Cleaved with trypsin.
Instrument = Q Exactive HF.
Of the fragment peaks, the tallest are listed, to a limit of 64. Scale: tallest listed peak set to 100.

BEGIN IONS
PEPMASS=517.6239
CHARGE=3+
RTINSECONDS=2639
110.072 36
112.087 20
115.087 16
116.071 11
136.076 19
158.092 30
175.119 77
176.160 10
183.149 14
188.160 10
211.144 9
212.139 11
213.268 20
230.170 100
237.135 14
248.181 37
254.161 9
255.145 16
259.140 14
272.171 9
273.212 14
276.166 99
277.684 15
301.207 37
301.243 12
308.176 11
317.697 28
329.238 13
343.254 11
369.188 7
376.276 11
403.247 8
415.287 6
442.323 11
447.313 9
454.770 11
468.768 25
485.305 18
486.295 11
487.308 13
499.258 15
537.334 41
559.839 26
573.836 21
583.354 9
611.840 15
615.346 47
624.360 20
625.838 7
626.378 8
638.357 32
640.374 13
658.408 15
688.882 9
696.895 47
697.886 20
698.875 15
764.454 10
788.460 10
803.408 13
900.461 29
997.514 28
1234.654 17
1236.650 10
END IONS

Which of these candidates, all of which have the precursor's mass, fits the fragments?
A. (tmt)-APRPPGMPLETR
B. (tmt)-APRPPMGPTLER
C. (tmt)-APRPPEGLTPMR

Candidate A, (tmt)-APRPPGMPLETR.

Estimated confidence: almost certain
Peak assignments:
mz,ion
230.170,tag ion
276.166,y(2)
175.119,y(1)
615.346,y(5)
537.334,b(3)-NH3
301.207,b(1)
638.357,b(10)++
158.092,y(1)-NH3
900.461,y(8)
997.514,y(9)
317.697,b(4)-NH3++
468.768,b(7)++
573.836,b(9)++
112.087,immonium R-NH3
499.258,y(9)++
277.684,b(3)++
259.140,y(2)-NH3
273.212,a(1)
183.149,internal PL-CO
803.408,y(7)
308.176,y(5)++
788.460,b(6)-NH3
211.144,internal PL
688.882,b(11)++
254.161,internal PR
403.247,b(6)++
625.838,y(11)++